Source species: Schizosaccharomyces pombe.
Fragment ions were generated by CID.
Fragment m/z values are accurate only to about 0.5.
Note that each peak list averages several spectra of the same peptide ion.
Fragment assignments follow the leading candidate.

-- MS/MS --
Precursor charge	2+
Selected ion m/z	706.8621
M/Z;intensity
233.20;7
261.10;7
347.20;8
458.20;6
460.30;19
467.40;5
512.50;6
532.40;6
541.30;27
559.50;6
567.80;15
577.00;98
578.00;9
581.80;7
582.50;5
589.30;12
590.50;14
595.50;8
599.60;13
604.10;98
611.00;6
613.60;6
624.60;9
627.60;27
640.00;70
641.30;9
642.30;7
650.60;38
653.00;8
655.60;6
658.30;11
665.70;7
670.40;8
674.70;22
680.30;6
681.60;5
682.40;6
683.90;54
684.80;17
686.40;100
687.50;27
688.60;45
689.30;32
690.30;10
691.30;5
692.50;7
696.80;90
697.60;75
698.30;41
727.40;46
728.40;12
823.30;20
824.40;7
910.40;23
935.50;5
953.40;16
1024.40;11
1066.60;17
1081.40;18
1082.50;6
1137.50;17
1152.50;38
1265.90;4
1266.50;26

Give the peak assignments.
- 347.20: y3 +AEK
- 460.30: y4 +L
- 589.30: y5 +E
- 686.40: y6 +P
- 823.30: y7 +H
- 910.40: y8 +S
- 1024.40: y9 +N
- 1081.40: y10 +G
- 541.30: y10++
- 1152.50: y11 +A
- 577.00: y11++
- 650.60: y12++ +F
- 261.10: b2 +IF
- 727.40: b7
- 953.40: b9 +PE
- 1066.60: b10 +L
- 1137.50: b11 +A
- 1266.50: b12 +E
- 567.80: y11-H2O++
- 641.30: y12-H2O++
- 935.50: b9-H2O
- 233.20: a2
- 687.50: y6 iso1
- 728.40: b7 iso1
- 1082.50: y10 iso1

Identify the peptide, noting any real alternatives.
#1 IFAGNSHPELAEK | 99%

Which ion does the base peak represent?
The peak at m/z 686.40 is y6: the last 6 residues (PELAEK), charge 1+.

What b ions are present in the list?
b2, b7, b9, b10, b11 and b12.

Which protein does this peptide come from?
Ribose-phosphate pyrophosphokinase 2 (SPCC1620.06c, O94413), residues 8 to 20.

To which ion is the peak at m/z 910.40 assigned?
You are looking at y8 at m/z 910.40, which corresponds to the last 8 residues (SHPELAEK), charge 1+.